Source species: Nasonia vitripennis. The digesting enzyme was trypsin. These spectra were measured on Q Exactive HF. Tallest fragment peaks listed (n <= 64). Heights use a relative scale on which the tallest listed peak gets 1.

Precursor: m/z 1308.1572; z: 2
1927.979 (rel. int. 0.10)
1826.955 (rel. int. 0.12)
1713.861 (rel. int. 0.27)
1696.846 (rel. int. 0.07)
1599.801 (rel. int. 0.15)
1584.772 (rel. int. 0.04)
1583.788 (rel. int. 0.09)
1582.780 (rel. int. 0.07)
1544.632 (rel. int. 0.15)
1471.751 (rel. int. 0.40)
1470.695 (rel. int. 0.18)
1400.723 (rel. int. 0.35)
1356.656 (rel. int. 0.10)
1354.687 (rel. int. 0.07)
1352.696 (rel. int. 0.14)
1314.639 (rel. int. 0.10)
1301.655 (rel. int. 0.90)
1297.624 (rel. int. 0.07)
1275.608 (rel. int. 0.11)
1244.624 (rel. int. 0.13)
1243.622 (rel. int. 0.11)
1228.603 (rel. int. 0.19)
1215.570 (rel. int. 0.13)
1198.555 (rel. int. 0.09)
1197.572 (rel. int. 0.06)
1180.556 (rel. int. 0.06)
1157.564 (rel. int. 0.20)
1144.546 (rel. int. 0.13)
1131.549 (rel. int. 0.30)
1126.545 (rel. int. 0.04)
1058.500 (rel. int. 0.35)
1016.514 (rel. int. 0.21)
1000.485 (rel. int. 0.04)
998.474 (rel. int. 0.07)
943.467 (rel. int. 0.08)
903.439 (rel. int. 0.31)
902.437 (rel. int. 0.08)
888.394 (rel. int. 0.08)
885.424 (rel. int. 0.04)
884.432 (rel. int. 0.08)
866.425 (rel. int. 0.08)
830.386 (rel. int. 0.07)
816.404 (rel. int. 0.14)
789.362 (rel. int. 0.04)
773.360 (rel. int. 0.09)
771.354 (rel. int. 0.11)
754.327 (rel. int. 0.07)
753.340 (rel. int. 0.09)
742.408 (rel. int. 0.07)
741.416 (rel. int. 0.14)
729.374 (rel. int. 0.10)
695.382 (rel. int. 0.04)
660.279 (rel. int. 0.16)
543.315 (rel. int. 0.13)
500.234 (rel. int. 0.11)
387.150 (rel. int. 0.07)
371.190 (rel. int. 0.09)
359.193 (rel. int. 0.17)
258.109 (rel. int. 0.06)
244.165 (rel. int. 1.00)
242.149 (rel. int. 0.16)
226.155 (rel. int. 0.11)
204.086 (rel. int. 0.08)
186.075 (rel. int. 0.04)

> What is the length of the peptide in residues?
The peptide has 25 residues.

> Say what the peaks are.
- y2-H2O, 226.16
- b2, 242.15
- y2, 244.17
- int(QE), 258.11
- y3, 359.19
- b3, 371.19
- int(QEE), 387.15
- b4, 500.23
- y5, 543.32
- y7, 729.37
- b7-H2O, 771.35
- b7, 789.36
- y8, 816.40
- b8-H2O, 884.43
- b8-NH3, 885.42
- b8, 902.44
- y9, 903.44
- b9-H2O, 998.47
- y10, 1016.51
- b10-H2O, 1126.55
- y11, 1131.55
- b10, 1144.55
- b11-H2O, 1197.57
- b11-NH3, 1198.56
- b11, 1215.57
- y12, 1244.62
- b12-NH3, 1297.62
- y13, 1301.66
- b12, 1314.64
- y14, 1400.72
- y15, 1471.75
- b15-NH3, 1582.78
- b15-NH3 isotope, 1583.79
- b15, 1599.80
- y17-NH3, 1696.85
- y17, 1713.86
- y18, 1826.96
- y19, 1927.98

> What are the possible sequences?
* LQEESTTLNQAVGLDISSGEAIDPK (prob. 0.99)